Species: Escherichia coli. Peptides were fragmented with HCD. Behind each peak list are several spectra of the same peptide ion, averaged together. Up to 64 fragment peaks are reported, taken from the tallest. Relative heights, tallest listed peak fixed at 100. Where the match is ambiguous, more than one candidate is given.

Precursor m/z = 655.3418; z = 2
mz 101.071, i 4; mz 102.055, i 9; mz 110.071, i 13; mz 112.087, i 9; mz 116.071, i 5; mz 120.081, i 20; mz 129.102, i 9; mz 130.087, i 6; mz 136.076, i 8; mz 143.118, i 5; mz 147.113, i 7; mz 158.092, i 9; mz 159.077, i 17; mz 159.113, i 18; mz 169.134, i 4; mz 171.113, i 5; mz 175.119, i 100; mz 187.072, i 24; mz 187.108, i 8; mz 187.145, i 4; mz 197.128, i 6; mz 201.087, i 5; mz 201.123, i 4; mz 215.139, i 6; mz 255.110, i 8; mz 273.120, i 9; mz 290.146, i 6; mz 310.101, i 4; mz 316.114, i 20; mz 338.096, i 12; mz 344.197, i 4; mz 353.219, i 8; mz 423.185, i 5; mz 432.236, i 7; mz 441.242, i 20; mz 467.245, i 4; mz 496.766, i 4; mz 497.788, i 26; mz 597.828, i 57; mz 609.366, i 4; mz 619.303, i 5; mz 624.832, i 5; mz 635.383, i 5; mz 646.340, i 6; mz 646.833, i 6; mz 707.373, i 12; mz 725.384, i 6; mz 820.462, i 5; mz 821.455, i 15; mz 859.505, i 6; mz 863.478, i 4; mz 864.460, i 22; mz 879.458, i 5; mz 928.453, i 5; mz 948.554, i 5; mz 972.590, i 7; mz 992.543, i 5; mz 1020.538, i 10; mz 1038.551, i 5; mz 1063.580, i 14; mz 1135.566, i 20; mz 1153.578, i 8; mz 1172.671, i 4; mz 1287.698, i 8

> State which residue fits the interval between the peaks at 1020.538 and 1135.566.
For a gap of 115.028, the match is aspartate (D), with residue mass 115.027.

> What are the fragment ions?
| m/z | ion |
|---|---|
| 175.119 | y1 |
| 290.146 | y2 |
| 859.505 | y7 |
| 972.590 | y8 |
| 597.828 | y10++ |
| 187.072 | b2 |
| 338.096 | b3 |
| 1020.538 | b9 |
| 1135.566 | b10 |
| 158.092 | y1-NH3 |
| 273.120 | y2-NH3 |
| 159.077 | a2 |
| 310.101 | a3 |
| 992.543 | a9 |
| 646.340 | prec-H2O++ |
| 646.833 | prec-NH3++ |
| 169.134 | internal PV-CO |
| 197.128 | internal PV |
| 344.197 | internal PVF |
| 112.087 | Imm-R-NH3 |
| 120.081 | Imm-F |

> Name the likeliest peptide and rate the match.
DAEIPVFLLDR with a sodium ion in place of a proton (+21.982 Da) (unlocalised)
Posterior probability: 0.99

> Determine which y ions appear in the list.
y1, y2, y7, y8 and y10.

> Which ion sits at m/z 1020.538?
Ion b9 is the peak at m/z 1020.538: the first 9 residues (DAEIPVFLL), charge 1+.